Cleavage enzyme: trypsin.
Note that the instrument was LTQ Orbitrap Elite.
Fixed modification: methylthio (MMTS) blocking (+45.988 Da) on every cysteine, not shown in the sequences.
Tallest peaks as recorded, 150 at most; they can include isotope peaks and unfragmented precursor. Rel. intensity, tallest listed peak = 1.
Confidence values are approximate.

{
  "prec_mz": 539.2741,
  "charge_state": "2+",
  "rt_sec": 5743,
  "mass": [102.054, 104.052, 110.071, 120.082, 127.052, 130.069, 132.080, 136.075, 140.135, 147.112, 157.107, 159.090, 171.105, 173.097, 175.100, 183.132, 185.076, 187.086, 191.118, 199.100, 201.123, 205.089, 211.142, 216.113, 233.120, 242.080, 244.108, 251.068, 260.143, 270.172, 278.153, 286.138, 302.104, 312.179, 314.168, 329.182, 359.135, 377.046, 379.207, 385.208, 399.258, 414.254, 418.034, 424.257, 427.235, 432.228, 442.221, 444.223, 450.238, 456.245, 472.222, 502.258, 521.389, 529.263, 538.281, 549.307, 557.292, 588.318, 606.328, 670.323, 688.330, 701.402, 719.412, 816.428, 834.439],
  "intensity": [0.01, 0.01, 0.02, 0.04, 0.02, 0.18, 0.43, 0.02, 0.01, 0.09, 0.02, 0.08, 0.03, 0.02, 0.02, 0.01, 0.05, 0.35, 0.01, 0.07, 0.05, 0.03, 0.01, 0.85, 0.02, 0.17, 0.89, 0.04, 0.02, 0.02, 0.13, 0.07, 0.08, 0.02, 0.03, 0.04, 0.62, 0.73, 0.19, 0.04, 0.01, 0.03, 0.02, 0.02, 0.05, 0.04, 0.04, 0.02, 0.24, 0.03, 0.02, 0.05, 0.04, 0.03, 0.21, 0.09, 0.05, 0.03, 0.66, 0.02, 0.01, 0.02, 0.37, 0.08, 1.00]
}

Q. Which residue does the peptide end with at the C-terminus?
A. Lysine (K)

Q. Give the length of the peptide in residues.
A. Residues: 10.

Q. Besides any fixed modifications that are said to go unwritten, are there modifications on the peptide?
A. The answer is no.

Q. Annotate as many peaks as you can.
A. 147.11 y1; 278.15 y2; 450.24 y4; 549.31 y5; 606.33 y6; 719.41 y7; 834.44 y8; 244.11 b2; 359.14 b3; 472.22 b4; 260.14 y2-H2O; 432.23 y4-H2O; 588.32 y6-H2O; 701.40 y7-H2O; 816.43 y8-H2O; 216.11 a2; 444.22 a4; 286.14 int DLG; 329.18 int GVAT; 385.21 int DLGV; 104.05 imm. M; 159.09 imm. W

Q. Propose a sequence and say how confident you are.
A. GWDLGVATMK
Estimated probability: 0.99

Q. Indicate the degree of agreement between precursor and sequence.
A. Computed m/z 539.2735, giving +1.1 ppm error.

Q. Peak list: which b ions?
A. b2, b3 and b4.

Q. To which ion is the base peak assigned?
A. Peak at m/z 834.439, assigned y8: the last 8 residues (DLGVATMK), charge 1+.

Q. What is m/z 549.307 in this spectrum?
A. What appears at m/z 549.307 is y5, namely the last 5 residues (VATMK), charge 1+.